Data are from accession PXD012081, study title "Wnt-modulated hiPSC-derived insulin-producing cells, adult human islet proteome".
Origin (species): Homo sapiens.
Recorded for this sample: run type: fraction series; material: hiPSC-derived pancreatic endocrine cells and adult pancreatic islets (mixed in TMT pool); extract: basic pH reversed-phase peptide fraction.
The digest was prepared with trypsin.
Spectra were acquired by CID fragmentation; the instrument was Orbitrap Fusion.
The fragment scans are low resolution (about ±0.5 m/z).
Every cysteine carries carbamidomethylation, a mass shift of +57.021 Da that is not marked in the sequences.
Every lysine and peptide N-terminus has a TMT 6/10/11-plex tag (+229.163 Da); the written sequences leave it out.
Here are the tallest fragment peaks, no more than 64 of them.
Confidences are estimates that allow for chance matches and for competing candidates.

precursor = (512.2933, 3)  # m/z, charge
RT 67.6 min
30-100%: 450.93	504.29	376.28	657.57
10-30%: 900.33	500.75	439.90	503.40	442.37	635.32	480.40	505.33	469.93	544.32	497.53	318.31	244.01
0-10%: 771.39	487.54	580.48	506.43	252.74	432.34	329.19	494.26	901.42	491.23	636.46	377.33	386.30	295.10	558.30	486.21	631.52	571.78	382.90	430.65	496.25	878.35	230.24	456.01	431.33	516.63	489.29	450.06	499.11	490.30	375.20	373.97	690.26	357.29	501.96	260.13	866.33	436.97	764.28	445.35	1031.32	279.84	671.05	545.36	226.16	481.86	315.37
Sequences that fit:
1) SQVINEMQK [99%]
Modified residues: only the fixed ones
Calculated monoisotopic mass: 1533.8591 Da
Intensity explained: 61%
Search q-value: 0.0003
Taxon: Homo sapiens
Order not shown by the fragments: S1-Q2
Peak assignments:
- 376.28: y1 +K
- 504.29: y2 +Q
- 635.32: y3 +M
- 318.31: y3 2+
- 878.35: y5 +NE
- 439.90: y5 2+
- 496.25: y6 2+ +I
- 445.35: b2 +SQ
- 544.32: b3 +V
- 657.57: b4 +I
- 329.19: b4 2+
- 771.39: b5 +N
- 386.30: b5 2+
- 900.33: b6 +E
- 450.93: b6 2+
- 580.48: b8 2+ +MQ
- 505.33: y2 M+1
- 545.36: b3 M+1
- 636.46: y3 M+1
- 901.42: b6 M+1